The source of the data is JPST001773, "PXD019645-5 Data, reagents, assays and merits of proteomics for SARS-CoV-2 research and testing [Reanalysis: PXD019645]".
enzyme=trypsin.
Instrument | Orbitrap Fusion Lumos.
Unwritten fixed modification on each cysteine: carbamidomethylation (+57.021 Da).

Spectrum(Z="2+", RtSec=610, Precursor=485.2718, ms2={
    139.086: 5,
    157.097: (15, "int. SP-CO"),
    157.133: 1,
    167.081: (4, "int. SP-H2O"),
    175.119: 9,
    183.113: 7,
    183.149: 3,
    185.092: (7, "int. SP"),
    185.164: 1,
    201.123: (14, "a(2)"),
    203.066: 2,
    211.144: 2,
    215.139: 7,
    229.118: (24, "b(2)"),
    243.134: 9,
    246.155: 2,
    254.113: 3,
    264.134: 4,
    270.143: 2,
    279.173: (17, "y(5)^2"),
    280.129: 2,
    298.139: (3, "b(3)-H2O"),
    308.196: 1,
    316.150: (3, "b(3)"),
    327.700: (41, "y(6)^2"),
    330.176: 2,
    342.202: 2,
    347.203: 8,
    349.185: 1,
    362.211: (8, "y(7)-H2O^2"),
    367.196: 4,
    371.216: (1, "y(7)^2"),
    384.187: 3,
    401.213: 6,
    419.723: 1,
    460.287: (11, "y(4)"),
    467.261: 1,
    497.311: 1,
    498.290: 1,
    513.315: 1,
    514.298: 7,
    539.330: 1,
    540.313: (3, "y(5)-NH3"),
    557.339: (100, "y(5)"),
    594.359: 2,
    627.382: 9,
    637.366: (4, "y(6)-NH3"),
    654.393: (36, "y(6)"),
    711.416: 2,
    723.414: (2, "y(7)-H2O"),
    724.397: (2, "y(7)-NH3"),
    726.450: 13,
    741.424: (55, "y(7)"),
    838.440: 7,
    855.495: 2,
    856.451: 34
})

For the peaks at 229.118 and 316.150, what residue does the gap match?
That is a gap of 87.032, so it matches serine (S) (residue mass 87.032).

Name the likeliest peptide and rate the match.
DLSPPNAKK (probable)